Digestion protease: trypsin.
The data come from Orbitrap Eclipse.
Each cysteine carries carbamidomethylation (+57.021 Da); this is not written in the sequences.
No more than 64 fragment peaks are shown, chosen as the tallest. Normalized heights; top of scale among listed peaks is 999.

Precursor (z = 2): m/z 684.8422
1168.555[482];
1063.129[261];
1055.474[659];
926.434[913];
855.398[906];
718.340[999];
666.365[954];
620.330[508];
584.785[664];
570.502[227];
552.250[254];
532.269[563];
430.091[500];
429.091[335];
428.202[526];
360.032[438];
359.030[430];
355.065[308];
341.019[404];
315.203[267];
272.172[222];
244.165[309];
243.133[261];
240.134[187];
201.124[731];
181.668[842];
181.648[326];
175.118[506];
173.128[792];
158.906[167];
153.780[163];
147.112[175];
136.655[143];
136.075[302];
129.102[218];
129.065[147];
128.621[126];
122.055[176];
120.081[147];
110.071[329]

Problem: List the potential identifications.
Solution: TVLEAHADVEER [almost certain, 99%]

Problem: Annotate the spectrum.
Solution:
175.118 y1
532.269 y4
718.340 y6
855.398 y7
428.202 y7^2
926.434 y8
1055.474 y9
1168.555 y10
584.785 y10^2
201.124 b2
173.128 a2
243.133 internal LE
110.071 immonium H